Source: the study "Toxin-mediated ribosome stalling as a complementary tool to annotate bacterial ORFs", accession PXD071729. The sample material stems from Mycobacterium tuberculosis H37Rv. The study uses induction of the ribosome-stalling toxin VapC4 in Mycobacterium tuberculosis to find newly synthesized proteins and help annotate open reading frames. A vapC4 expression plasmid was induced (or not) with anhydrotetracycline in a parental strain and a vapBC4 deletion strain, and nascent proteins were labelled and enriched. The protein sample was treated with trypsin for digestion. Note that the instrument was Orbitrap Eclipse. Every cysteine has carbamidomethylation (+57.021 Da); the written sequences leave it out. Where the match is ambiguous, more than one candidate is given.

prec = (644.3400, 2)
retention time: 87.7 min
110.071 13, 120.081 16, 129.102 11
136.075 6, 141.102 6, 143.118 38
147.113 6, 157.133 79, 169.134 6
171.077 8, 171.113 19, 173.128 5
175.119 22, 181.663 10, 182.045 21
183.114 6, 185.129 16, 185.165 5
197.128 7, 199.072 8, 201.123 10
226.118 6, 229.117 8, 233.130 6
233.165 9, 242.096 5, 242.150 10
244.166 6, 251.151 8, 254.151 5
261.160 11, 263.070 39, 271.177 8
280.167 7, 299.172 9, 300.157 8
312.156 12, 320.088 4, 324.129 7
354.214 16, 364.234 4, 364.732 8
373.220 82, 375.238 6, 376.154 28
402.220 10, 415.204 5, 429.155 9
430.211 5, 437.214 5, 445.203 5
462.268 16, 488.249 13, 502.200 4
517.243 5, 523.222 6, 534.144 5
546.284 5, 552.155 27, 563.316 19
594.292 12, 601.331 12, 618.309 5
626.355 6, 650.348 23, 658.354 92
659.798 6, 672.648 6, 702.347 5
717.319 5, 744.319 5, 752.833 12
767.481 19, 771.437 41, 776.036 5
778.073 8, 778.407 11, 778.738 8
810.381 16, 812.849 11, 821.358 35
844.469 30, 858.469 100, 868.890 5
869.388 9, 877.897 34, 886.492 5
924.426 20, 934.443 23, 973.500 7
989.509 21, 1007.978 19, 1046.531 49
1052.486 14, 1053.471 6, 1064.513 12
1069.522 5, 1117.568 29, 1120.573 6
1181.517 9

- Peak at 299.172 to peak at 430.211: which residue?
  A gap of 131.039 fits methionine (M), residue mass 131.040.

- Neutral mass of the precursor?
  1286.665 Da; that is (m/z − 1.00728) times 2.

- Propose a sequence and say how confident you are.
  GLAGMSLGLDPTR
Estimated confidence: very high

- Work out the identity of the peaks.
  175.119 is y(1), 373.220 is y(3), 488.249 is y(4), 601.331 is y(5), 658.354 is y(6), 771.437 is y(7), 858.469 is y(8), 989.509 is y(9), 1046.531 is y(10), 1117.568 is y(11), 171.113 is b(2), 242.150 is b(3), 299.172 is b(4), 430.211 is b(5), 517.243 is b(6), 143.118 is a(2), 271.177 is a(4), 402.220 is a(5)
Further peaks fit a co-eluting peptide: ALDM(ox)LFILHADHEQNCSTSTVR/4 at m/z 644.31, with 185.129 is b(2), 300.157 is b(3), 375.238 is y(3), 462.268 is y(4), 563.316 is y(5), 650.348 is y(6), 810.381 is y(7), 924.426 is y(8), 1052.486 is y(9), 1181.517 is y(10)